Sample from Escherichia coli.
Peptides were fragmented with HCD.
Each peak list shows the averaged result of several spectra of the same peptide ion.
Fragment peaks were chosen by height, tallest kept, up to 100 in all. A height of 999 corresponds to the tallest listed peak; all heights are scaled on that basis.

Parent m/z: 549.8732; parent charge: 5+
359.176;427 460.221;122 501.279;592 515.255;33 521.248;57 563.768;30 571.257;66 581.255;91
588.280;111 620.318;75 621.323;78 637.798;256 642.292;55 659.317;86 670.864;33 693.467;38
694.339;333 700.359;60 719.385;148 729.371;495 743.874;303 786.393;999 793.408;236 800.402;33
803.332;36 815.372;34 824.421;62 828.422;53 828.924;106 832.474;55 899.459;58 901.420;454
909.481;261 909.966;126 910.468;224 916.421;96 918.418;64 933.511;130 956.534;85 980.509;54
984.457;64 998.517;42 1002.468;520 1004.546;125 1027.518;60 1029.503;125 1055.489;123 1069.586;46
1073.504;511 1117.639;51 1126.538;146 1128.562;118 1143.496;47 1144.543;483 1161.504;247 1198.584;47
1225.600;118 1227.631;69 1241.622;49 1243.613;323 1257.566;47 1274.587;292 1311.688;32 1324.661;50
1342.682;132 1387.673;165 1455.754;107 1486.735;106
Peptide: NMITGAAQM(ox)DGAILVVAATDGPMPQTR - 99%
PTMs: oxidation on M9
Chemical formula: C114H193N33O39S3
Calculated mass: 2744.3296 Da
Share of listed intensity explained: 57%
Bonds covered: 14 of 26
Annotated peaks: 501.28: y4 | 729.37: y6 | 786.39: y7 | 901.42: y8 | 1002.47: y9 | 1073.50: y10 | 1144.54: y11 | 1243.61: y12 | 1342.68: y13 | 1455.75: y14 | 359.18: b3 | 460.22: b4 | 588.28: b6 | 659.32: b7 | 984.46: y9-H2O | 1055.49: y10-H2O | 1126.54: y11-H2O | 563.77: y11-H2O^2 | 1225.60: y12-H2O | 1324.66: y13-H2O | 719.39: y14-H2O^2 | 1241.62: y25-H2O^2 | 571.26: b6-NH3 | 642.29: b7-NH3